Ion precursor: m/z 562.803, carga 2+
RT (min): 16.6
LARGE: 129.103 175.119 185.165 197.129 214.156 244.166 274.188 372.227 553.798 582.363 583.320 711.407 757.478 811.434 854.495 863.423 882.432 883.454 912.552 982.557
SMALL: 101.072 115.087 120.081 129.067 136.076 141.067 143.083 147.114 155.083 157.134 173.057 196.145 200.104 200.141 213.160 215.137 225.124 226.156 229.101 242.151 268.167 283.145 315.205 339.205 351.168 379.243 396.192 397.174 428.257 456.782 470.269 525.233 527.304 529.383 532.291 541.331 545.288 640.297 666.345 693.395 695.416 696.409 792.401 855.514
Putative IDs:
1) QIGDEPIGAPK: 99%
Modifications: none
Chemical formula: C49H81N13O17
Share of listed intensity explained: 49%
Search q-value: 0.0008
Observed mass: 1123.591 Da
Peptide ends: one end was not made by the enzyme
Peak annotations: [(147.114, "y1"), (244.166, "y2"), (315.205, "y3"), (372.227, "y4"), (582.363, "y6"), (711.407, "y7"), (883.454, "y9"), (242.151, "b2"), (640.297, "b6"), (129.103, "y1-H2O"), (226.156, "y2-H2O"), (693.395, "y7-H2O"), (225.124, "b2-NH3"), (396.192, "b4-H2O"), (397.174, "b4-NH3"), (525.233, "b5-H2O"), (792.401, "b8-H2O"), (863.423, "b9-H2O"), (101.072, "a1"), (214.156, "a2"), (553.798, "prec-H2O²⁺"), (129.067, "int. GA"), (173.057, "int. GD"), (268.167, "int. PIG"), (339.205, "int. PIGA")]

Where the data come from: Origin (species): Desulfofundulus sp. TPOSR. Sample conditions: strain: TPOSR (DSM 110707); genome: GCF_011393055.1; material: cells; treatment: lactate (20 mM) as electron donor; time: mid-exponential phase. Peptides were generated by digestion with trypsin. Instrument: Orbitrap Exploris 480 (fragmentation by HCD).